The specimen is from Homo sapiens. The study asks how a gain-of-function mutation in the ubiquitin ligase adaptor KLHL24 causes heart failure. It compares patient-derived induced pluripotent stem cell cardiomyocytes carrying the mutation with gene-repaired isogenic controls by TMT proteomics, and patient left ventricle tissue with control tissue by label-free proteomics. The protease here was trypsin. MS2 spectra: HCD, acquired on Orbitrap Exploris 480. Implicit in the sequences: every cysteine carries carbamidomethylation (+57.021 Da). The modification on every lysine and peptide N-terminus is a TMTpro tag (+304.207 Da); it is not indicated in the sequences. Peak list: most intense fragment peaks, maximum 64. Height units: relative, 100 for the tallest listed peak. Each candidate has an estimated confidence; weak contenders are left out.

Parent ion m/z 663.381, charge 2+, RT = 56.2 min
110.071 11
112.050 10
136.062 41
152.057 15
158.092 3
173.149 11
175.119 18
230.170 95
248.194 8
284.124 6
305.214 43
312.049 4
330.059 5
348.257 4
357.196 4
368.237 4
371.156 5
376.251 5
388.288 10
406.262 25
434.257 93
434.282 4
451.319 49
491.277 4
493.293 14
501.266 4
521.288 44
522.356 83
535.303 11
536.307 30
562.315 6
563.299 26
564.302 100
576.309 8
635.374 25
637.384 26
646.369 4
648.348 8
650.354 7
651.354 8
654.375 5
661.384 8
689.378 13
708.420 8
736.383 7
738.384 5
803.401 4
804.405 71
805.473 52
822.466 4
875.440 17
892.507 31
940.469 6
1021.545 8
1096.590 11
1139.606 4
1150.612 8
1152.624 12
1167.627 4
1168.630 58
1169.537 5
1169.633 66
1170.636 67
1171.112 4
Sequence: ESPADAK (0.99)
Molecular formula: C45[13C]14H98N10[15N]4O19
Backbone bonds with an ion: 6 of 6
Order not shown by the fragments: none
Assignments: 451.319 y1 | 522.356 y2 | 637.384 y3 | 708.420 y4 | 805.473 y5 | 892.507 y6 | 434.257 b1 | 521.288 b2 | 689.378 b4 | 804.405 b5 | 875.440 b6 | 406.262 a1 | 493.293 a2 | 661.384 a4 | 654.375 prec-H2O²⁺ | 284.124 internal PAD | 371.156 internal SPAD | 305.214 intact tag